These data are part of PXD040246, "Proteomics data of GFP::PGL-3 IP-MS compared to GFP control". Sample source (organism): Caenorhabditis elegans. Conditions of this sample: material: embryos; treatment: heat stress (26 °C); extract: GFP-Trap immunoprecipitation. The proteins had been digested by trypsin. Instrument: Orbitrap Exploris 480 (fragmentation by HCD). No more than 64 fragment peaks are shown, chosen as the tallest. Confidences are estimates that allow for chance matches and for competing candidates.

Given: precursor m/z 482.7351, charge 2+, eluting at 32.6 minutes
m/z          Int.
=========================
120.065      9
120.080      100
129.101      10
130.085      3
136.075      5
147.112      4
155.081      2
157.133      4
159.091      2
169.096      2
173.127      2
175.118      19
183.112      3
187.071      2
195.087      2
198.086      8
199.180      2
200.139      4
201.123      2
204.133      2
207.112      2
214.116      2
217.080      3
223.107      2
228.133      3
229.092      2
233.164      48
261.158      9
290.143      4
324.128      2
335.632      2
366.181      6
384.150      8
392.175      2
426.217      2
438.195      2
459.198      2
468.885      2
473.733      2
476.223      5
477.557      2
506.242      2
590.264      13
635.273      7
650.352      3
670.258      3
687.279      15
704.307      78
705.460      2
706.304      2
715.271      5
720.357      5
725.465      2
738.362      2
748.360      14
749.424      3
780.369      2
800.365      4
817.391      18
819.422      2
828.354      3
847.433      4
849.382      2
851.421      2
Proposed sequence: FLNNWDR
Estimated confidence: 0.99
Competing matches: none
Calculated monoisotopic mass: 963.4563 Da | Intensity explained: 67% | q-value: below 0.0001 | Protein: 1,4-alpha-glucan branching enzyme (CELE_T04A8.7, Q22137) | Precursor neutral mass: 963.456 Da | Stretches of unproven order: none
Identified fragments:
120.08	imm(F)
159.09	imm(W)
175.12	y1
200.14	internal-LN-CO
228.13	internal-LN
229.09	internal-NN
233.16	a2
261.16	b2
290.14	y2
459.20	y3-NH3
476.22	y3
590.26	y4
687.28	y5-NH3
704.31	y5
800.37	y6-NH3
817.39	y6